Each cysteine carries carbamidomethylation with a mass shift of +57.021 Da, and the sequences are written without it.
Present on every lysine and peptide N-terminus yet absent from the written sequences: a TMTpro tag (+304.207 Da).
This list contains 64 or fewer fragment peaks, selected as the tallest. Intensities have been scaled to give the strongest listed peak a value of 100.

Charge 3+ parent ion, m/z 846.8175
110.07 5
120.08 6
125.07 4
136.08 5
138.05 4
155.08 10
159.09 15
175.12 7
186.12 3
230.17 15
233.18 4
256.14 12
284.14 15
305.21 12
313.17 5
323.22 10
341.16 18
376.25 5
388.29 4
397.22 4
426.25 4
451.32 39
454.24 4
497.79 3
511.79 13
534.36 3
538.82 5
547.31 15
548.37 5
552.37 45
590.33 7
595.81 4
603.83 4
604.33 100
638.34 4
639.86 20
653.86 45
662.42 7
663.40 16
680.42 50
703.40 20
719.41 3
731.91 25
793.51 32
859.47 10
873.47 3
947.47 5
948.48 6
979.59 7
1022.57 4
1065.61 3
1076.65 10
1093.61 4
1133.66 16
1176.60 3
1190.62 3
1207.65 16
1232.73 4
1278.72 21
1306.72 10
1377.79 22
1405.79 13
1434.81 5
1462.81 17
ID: RQFASQANVVGPWIQTK
How sure: 0.99
Runners-up: none
Modified residues: only the fixed ones
Formula: C103[13C]14H186N28[15N]4O30
Calculated mass: 2537.4364 Da
Precursor mass error: -2.2 ppm
Matched intensity: 83%
Backbone bonds with an ion: 11 of 16
Protein match: Alpha-actinin-4 (ACTN4, O43707)
Protein positions: 652-668
Measured neutral mass: 2537.431 Da
Stretches of unproven order: R1-Q6
Peak labels:
120.08 F immonium
155.08 int(GP)
159.09 W immonium
256.14 int(PW-CO)
284.14 int(PW)
305.21 intact tag
341.16 int(GPW)
397.22 int(PWI)
451.32 y1
454.24 int(GPWI)
511.79 b6²⁺
534.36 y2-H2O
538.82 y6²⁺
547.31 b7²⁺
552.37 y2
595.81 b8-NH3²⁺
604.33 b8²⁺
653.86 b9²⁺
662.42 y3-H2O
663.40 y3-NH3
680.42 y3
703.40 b10²⁺
719.41 b3-NH3
731.91 b11²⁺
793.51 y4
873.47 b13²⁺
979.59 y5
1022.57 b6
1065.61 a7
1076.65 y6
1093.61 b7
1133.66 y7
1190.62 b8-NH3
1207.65 b8
1232.73 y8
1278.72 a9
1306.72 b9
1377.79 a10
1405.79 b10
1434.81 a11
1462.81 b11

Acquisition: This one is from Homo sapiens. Digest: trypsin. Spectra from Orbitrap Exploris 480, fragmentation method HCD.